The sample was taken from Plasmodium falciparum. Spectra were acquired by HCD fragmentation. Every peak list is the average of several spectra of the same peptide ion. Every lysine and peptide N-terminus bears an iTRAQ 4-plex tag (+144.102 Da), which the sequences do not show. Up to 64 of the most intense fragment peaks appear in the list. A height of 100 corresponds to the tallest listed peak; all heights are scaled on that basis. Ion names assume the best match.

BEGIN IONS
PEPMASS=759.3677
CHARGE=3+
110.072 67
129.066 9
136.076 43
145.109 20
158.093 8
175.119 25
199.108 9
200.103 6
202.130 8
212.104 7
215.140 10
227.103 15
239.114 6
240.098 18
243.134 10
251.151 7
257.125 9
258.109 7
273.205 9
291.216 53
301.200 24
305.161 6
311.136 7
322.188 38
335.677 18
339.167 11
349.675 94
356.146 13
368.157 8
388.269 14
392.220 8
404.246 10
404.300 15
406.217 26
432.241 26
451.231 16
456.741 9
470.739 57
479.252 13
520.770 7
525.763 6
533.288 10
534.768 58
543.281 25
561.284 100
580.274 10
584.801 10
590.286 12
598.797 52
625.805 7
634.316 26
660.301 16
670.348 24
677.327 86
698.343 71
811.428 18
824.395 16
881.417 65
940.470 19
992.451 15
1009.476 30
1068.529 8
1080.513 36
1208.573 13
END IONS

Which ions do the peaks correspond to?
175.119: y1; 322.188: y2; 451.231: y3; 580.274: y4; 677.327: y5; 339.167: y5^2+; 824.395: y6; 881.417: y7; 1009.476: y8; 1080.513: y9; 1208.573: y10; 202.130: b1; 301.200: b2; 432.241: b3; 561.284: b4; 698.343: b5; 349.675: b5^2+; 811.428: b6; 406.217: b6^2+; 940.470: b7; 470.739: b7^2+; 1068.529: b8; 534.768: b8^2+; 598.797: b9^2+; 634.316: b10^2+; 158.093: y1-NH3; 305.161: y2-NH3; 660.301: y5-NH3; 992.451: y8-NH3; 525.763: b8-H2O^2+; 590.286: b9-NH3^2+; 625.805: b10-NH3^2+; 273.205: a2; 404.246: a3; 533.288: a4; 670.348: a5; 199.108: internal PE-CO; 200.103: internal QA; 215.140: internal LE-CO; 227.103: internal PE; 240.098: internal EQ-H2O; 243.134: internal LE; 251.151: internal HL; 257.125: internal QQ; 258.109: internal EQ; 356.146: internal PEE; 110.072: immonium H; 145.109: intact tag

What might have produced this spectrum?
GVMEHLEQQAQGFPEEFR
Est. probability: 99%
Other possibilities: none in contention

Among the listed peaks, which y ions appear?
y1, y2, y3, y4, y5, y6, y7, y8, y9 and y10.

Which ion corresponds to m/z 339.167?
The peak at m/z 339.167 belongs to y5^2+, i.e. the last 5 residues (PEEFR), charge 2+.

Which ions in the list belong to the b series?
b1, b2, b3, b4, b5, b6, b7, b8, b9 and b10.